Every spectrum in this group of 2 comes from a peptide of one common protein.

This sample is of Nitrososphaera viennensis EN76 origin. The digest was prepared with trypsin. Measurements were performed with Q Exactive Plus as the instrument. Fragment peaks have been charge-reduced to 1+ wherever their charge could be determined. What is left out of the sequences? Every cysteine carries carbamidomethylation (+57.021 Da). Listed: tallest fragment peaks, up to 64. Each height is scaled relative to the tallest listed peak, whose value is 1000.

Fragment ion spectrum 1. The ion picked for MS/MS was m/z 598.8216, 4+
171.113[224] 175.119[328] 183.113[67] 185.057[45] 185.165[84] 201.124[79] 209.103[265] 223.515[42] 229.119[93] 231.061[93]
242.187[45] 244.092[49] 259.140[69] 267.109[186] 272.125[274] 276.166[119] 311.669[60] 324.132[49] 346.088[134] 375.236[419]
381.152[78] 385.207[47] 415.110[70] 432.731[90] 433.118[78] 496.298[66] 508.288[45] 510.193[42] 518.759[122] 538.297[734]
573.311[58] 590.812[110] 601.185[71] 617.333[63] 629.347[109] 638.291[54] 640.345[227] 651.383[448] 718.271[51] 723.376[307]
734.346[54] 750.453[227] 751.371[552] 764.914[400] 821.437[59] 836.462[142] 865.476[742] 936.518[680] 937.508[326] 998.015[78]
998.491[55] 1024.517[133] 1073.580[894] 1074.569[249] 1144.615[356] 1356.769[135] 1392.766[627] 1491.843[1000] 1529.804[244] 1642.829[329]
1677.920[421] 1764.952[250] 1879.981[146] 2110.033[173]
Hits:
- IKEHNELGDVLAHADVLYVTR [0.99]
Peak annotations:
int LG 171.113
y1 175.119
int VT-H2O 183.113
int VT 201.124
int AH 209.103
b2 242.187
int NE 244.092
y2-NH3 259.140
int EH 267.109
int GDV 272.125
y2 276.166
b5²⁺ 311.669
int HAD 324.132
y3 375.236
int EHN 381.152
int LGDV 385.207
b7²⁺ 432.731
b4 508.288
int EHNE 510.193
b9²⁺ 518.759
y4 538.297
y11²⁺ 629.347
y5 651.383
a6 723.376
b6-NH3 734.346
y6 750.453
b6 751.371
y14²⁺ 764.914
y15²⁺ 821.437
y7 865.476
y8 936.518
y9 1073.580
y10 1144.615
y12 1356.769
b15 1642.829

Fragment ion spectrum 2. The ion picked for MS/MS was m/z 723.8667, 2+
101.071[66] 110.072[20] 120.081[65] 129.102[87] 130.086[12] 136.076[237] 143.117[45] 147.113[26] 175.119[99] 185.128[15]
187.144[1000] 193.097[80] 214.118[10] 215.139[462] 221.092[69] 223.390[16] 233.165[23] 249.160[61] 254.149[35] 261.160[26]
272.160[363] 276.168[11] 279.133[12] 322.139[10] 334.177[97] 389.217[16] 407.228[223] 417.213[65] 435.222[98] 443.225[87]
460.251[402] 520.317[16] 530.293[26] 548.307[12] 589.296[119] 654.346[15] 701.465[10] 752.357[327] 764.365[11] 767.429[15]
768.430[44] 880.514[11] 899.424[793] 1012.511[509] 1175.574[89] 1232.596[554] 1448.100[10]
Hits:
- TLGYIFYEPSTR [0.99]
Peak annotations:
immonium F 120.081
immonium Y 136.076
y1 175.119
a2 187.144
int GY-CO 193.097
b2 215.139
int GY 221.092
int IF-CO 233.165
b3-H2O 254.149
int IF 261.160
b3 272.160
y2 276.168
int LGY 334.177
a4 407.228
b4-H2O 417.213
b4 435.222
y4-NH3 443.225
y4 460.251
b5-H2O 530.293
b5 548.307
y5 589.296
y6 752.357
y7 899.424
y8 1012.511
y9 1175.574
y10 1232.596

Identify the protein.
Aspartate carbamoyltransferase (pyrB, A0A060HIK2).

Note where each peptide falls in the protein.
TLGYIFYEPSTR (47-58), IKEHNELGDVLAHADVLYVTR (209-229).

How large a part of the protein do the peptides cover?
Sequence coverage is 11% (33 of 311 residues).